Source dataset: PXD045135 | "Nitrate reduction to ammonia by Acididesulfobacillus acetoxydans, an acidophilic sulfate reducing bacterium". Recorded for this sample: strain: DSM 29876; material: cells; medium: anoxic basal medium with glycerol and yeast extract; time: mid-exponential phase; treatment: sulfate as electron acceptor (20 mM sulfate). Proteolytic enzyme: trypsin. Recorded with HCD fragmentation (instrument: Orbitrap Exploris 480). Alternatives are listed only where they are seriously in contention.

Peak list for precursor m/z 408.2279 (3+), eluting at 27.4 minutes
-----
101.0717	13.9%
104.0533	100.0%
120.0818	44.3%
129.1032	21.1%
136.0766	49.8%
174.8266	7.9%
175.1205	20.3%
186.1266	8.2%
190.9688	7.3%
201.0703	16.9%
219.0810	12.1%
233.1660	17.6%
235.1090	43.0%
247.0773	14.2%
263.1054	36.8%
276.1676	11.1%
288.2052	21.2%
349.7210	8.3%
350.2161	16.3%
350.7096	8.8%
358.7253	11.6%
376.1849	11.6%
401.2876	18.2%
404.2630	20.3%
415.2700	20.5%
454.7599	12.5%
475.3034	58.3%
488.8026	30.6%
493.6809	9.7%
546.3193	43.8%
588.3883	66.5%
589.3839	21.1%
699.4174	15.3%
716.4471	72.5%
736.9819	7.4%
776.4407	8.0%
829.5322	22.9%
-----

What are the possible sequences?
MDFLQLAKTR (0.99)

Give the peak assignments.
101.0717 immonium Q, 104.0533 immonium M, 120.0818 immonium F, 175.1205 y1, 219.0810 a2, 235.1090 internal-DF-28, 247.0773 b2, 263.1054 internal-DF, 276.1676 y2, 349.7210 y6-18^2+, 350.2161 y6-17^2+, 358.7253 y6^2+, 404.2630 y3, 415.2700 y7^2+, 475.3034 y4, 488.8026 y8^2+, 546.3193 y9^2+, 588.3883 y5, 699.4174 y6-17, 716.4471 y6, 829.5322 y7

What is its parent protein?
Nitroreductase TM1586 (DEACI_2483, A0A8S0W8W6), residues 1 to 10.

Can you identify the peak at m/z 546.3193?
The m/z 546.3193 peak is y9^2+, meaning the last 9 residues (DFLQLAKTR), charge 2+.

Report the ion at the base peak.
The signal at m/z 104.0533 corresponds to immonium M, namely the immonium ion of methionine.